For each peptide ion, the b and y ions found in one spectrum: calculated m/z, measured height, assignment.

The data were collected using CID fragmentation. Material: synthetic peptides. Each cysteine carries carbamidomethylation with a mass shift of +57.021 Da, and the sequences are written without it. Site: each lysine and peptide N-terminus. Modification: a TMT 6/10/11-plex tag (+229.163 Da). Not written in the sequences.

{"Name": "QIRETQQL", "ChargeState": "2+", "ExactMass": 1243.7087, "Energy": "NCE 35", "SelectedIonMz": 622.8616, "data": {"260.16": [3, "y2"],"358.23": [11, "b1"],"378.73": [6, "b4^2+"],"388.22": [3, "y3"],"429.26": [4, "b5^2+"],"444.25": [2, "y7^2+"],"471.31": [13, "b2"],"489.27": [3, "y4"],"493.29": [24, "b6^2+"],"557.31": [100, "b7^2+"],"756.46": [4, "b4"],"774.41": [6, "y6"],"857.50": [4, "b5"],"887.49": [10, "y7"],"985.56": [7, "b6"]}}

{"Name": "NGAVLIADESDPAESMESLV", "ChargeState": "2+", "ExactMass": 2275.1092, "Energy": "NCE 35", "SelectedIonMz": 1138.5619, "data": {"401.23": [1, "b2"],"472.27": [8, "b3"],"571.34": [18, "b4"],"578.29": [2, "y5"],"665.32": [3, "y6"],"684.42": [22, "b5"],"794.36": [3, "y7"],"797.51": [100, "b6"],"868.55": [37, "b7"],"962.45": [23, "y9"],"983.57": [12, "b8"],"1077.48": [25, "y10"],"1112.61": [16, "b9"],"1164.51": [9, "y11"],"1199.65": [23, "b10"],"1293.55": [4, "y12"],"1314.67": [40, "b11"],"1408.58": [14, "y13"],"1411.73": [3, "b12"],"1479.62": [35, "y14"],"1482.76": [9, "b13"],"1592.70": [10, "y15"],"1611.81": [13, "b14"],"1698.84": [4, "b15"],"1705.78": [4, "y16"],"1804.85": [1, "y17"],"1829.88": [2, "b16"]}}

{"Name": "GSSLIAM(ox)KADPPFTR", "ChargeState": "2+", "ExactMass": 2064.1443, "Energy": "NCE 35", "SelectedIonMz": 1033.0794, "data": {"461.26": [3, "b3"],"520.29": [1, "y4"],"574.34": [1, "b4"],"617.34": [100, "y5"],"946.02": [1, "b14^2+"],"1448.82": [82, "b10"]}}

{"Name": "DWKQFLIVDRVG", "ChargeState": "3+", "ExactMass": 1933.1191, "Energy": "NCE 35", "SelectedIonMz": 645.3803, "data": {"273.16": [3, "y5^2+"],"331.21": [27, "y3"],"345.20": [19, "b1"],"386.24": [1, "y7^2+"],"444.77": [11, "b3^2+"],"446.24": [3, "y4"],"459.77": [1, "y8^2+"],"508.80": [22, "b4^2+"],"523.80": [1, "y9^2+"],"531.28": [5, "b2"],"545.30": [13, "y5"],"582.33": [75, "b5^2+"],"638.88": [3, "b6^2+"],"658.39": [13, "y6"],"695.42": [58, "b7^2+"],"702.43": [10, "y10^2+"],"744.95": [13, "b8^2+"],"771.47": [17, "y7"],"795.47": [40, "y11^2+"],"802.47": [100, "b9^2+"],"880.52": [11, "b10^2+"],"888.53": [61, "b3"],"918.54": [10, "y8"],"1016.59": [1, "b4"],"1046.60": [5, "y9"]}}

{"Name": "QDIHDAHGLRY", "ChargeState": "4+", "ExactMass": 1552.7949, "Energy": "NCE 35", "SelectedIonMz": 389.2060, "data": {"323.18": [13, "y5^2+"],"338.18": [2, "y2"],"349.51": [14, "b7^3+"],"358.70": [17, "y6^2+"],"361.19": [100, "y9^3+"],"368.52": [1, "b8^3+"],"416.21": [7, "y7^2+"],"419.72": [14, "b5^2+"],"451.27": [1, "y3"],"455.24": [2, "b6^2+"],"458.25": [1, "b10^3+"],"473.26": [36, "b2"],"484.74": [18, "y8^2+"],"508.29": [10, "y4"],"586.34": [3, "b3"]}}

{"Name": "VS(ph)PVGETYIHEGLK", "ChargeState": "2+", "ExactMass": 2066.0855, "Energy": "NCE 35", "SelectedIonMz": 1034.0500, "data": {"329.24": [6, "b1"],"376.28": [27, "y1"],"489.36": [9, "y2"],"496.24": [12, "b2"],"544.82": [6, "y7^2+"],"546.38": [33, "y3"],"593.29": [2, "b3"],"595.34": [4, "y8^2+"],"675.42": [15, "y4"],"688.37": [2, "y10^2+"],"692.36": [12, "b4"],"696.84": [2, "b10^2+"],"737.91": [3, "y11^2+"],"749.38": [6, "b5"],"761.36": [3, "b11^2+"],"786.44": [9, "y12^2+"],"789.87": [2, "b12^2+"],"812.48": [33, "y5"],"846.42": [100, "b13^2+"],"869.93": [4, "y13^2+"],"878.42": [14, "b6"],"925.57": [19, "y6"],"979.47": [13, "b7"],"1088.63": [13, "y7"],"1142.53": [2, "b8"],"1189.68": [16, "y8"],"1255.62": [8, "b9"],"1318.72": [7, "y9"],"1375.74": [19, "y10"],"1392.68": [6, "b10"],"1474.81": [3, "y11"],"1521.72": [4, "b11"],"1571.86": [50, "y12"],"1578.74": [1, "b12"],"1691.82": [5, "b13"],"1738.86": [2, "y13"]}}

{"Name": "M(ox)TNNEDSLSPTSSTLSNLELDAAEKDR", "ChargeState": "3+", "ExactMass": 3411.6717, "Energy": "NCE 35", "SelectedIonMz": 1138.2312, "data": {"459.76": [62, "y6^2+"],"573.82": [8, "y8^2+"],"795.42": [8, "y12^2+"],"902.49": [8, "y14^2+"],"918.52": [23, "y6"],"950.41": [38, "b6"],"989.52": [15, "y16^2+"],"1033.55": [15, "y7"],"1037.44": [8, "b7"],"1088.57": [38, "y18^2+"],"1146.63": [8, "y8"],"1150.52": [15, "b8"],"1232.14": [100, "y21^2+"],"1237.56": [23, "b9"],"1275.67": [15, "y9"],"1289.66": [8, "y22^2+"],"1468.22": [8, "y25^2+"],"1502.80": [8, "y11"],"1518.74": [15, "y26^2+"],"1522.69": [8, "b12"],"1589.83": [15, "y12"],"1619.79": [46, "b26^2+"]}}

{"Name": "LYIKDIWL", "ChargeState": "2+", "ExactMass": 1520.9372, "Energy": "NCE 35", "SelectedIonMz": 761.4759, "data": {"343.25": [5, "b1"],"488.83": [4, "b4^2+"],"506.32": [4, "b2"],"546.29": [100, "y4"],"602.89": [40, "b6^2+"],"619.40": [3, "b3"],"695.93": [30, "b7^2+"],"903.55": [4, "y5"],"1016.63": [3, "y6"],"1091.69": [2, "b5"],"1179.70": [6, "y7"],"1204.77": [2, "b6"]}}

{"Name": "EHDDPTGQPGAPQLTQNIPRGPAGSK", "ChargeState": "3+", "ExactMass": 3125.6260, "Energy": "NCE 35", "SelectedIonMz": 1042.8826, "data": {"359.21": [2, "b1"],"376.28": [1, "y1"],"496.27": [3, "b2"],"499.80": [3, "y8^2+"],"520.33": [1, "y3"],"611.30": [16, "b3"],"688.42": [1, "y5"],"726.33": [46, "b4"],"727.92": [3, "y12^2+"],"745.44": [3, "y6"],"784.46": [2, "y13^2+"],"823.38": [1, "b5"],"897.02": [13, "y15^2+"],"924.43": [2, "b6"],"932.53": [2, "y16^2+"],"961.04": [2, "y17^2+"],"981.45": [5, "b7"],"998.59": [10, "y8"],"1009.57": [50, "y18^2+"],"1065.03": [4, "b18^2+"],"1073.60": [1, "y19^2+"],"1102.11": [5, "y20^2+"],"1109.51": [14, "b8"],"1111.68": [2, "y9"],"1152.63": [2, "y21^2+"],"1191.60": [1, "b20^2+"],"1201.16": [100, "y22^2+"],"1220.11": [2, "b21^2+"],"1225.72": [1, "y10"],"1258.67": [27, "y23^2+"],"1263.58": [2, "b10"],"1304.16": [1, "b23^2+"],"1316.19": [4, "y24^2+"],"1334.62": [7, "b11"],"1353.78": [2, "y11"],"1376.19": [2, "b25^2+"],"1384.72": [7, "y25^2+"],"1454.83": [2, "y12"],"1793.02": [6, "y15"]}}